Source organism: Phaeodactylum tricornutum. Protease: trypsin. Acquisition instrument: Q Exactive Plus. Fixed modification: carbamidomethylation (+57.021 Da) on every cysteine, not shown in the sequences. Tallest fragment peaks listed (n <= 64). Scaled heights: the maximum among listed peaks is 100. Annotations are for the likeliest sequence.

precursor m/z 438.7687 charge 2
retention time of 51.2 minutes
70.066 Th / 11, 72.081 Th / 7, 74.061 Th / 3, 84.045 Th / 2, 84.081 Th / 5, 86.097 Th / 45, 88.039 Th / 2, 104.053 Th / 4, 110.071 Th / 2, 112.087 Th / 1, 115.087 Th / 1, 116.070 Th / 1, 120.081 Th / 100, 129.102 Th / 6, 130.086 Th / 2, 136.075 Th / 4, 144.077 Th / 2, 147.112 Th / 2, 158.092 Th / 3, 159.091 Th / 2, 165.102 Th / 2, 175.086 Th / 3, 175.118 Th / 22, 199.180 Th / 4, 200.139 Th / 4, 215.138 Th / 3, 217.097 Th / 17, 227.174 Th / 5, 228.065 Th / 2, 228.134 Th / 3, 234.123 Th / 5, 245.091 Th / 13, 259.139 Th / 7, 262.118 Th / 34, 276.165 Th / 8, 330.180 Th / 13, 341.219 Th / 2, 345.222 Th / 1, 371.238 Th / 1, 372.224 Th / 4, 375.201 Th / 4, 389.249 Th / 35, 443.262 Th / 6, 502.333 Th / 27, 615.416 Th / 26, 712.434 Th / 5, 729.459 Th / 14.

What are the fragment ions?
{"T immonium": 74.061, "L/I immonium": 86.097, "R-NH3 immonium": 112.087, "F immonium": 120.081, "y1-NH3": 158.092, "y1": 175.118, "internal LL-CO": 199.180, "internal NL-CO": 200.139, "internal LT": 215.138, "internal LL": 227.174, "internal NL": 228.134, "a2": 234.123, "b2-NH3": 245.091, "y2-NH3": 259.139, "b2": 262.118, "y2": 276.165, "internal NLL": 341.219, "y3-H2O": 371.238, "y3-NH3": 372.224, "b3": 375.201, "y3": 389.249, "y4": 502.333, "y5": 615.416, "y6-NH3": 712.434, "y6": 729.459}

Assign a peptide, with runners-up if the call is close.
FNLLLTR (confidence 0.99)

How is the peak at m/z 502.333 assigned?
Identity of m/z 502.333: y4 - the last 4 residues (LLTR), charge 1+.

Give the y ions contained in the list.
y1, y2, y3, y4, y5 and y6.